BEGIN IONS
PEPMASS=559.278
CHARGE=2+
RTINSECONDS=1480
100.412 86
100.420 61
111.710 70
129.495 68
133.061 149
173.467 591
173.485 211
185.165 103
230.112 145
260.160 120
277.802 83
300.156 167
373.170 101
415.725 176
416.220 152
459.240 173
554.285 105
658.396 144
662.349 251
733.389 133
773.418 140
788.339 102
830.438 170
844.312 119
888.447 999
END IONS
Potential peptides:
1. TQDDELLQR, strong
Formula: C45H76N14O19
Precursor neutral mass: 1116.541 Da
Residues whose order the peaks leave open: T1-Q2, E5-R9
Annotated peaks: {"888.447": "y7", "230.112": "b2", "658.396": "y5", "773.418": "y6"}

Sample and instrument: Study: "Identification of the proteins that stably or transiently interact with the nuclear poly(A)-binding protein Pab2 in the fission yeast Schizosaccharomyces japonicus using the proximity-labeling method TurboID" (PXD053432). The biological source of the sample is Schizosaccharomyces japonicus. Cells lysed in RIPA buffer; biotinylated proteins captured on streptavidin beads, trypsin-digested, desalted on SOLAµ plates; label-free nanoLC-MS/MS (Easy-nLC 1200, 60-min C18 gradient) on Orbitrap Fusion; MaxQuant search. Sample conditions: material: vegetative cells; genotype: Pab2-TurboID fusion; treatment: bait: Pab2-TurboID proximity labeling; extract: streptavidin enrichment of biotinylated proteins. Digestion enzyme: trypsin. Acquired on Orbitrap Fusion with HCD.